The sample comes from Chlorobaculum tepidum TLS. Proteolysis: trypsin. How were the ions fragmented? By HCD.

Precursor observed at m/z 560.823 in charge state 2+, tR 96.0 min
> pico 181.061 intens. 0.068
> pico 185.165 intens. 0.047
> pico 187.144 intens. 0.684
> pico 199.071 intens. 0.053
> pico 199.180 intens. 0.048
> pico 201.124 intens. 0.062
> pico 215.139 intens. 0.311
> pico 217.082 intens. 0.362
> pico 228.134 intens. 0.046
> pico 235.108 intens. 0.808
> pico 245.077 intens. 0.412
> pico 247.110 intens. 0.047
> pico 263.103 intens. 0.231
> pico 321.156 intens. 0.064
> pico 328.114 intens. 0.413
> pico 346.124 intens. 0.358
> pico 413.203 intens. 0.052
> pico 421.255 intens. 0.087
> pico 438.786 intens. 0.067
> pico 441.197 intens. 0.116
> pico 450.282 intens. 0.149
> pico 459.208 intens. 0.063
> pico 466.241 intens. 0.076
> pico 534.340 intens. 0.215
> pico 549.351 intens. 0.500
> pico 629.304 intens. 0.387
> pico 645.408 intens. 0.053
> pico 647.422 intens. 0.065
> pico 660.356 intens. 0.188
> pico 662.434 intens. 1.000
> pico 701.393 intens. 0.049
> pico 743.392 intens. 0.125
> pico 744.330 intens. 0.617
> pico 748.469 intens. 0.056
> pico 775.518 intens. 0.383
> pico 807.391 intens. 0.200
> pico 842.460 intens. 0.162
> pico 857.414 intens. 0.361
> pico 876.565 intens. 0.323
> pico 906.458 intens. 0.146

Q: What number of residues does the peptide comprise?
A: It contains 9 residues.

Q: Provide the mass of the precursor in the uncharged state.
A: Using (m/z − 1.00728) × 2, the mass is 1119.631 Da.

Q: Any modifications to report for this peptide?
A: No modifications to list.

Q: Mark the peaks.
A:
450.28: y3 +FRK
549.35: y4 +V
662.43: y5 +I
775.52: y6 +I
876.57: y7 +T
438.79: y7^2
245.08: b2 +DE
346.12: b3 +T
459.21: b4 +I
645.41: y5-17
328.11: b3-18
441.20: b4-18
217.08: a2
187.14: internal TI-28
215.14: internal TI

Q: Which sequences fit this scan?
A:
1) DETIIVFRK: secure, 99%
Likely co-fragmented peptide: DFIDYQYR, 2+, precursor 560.26. Ions: b2 263.10, y3 466.24, y4 629.30, y5 744.33, y6 857.41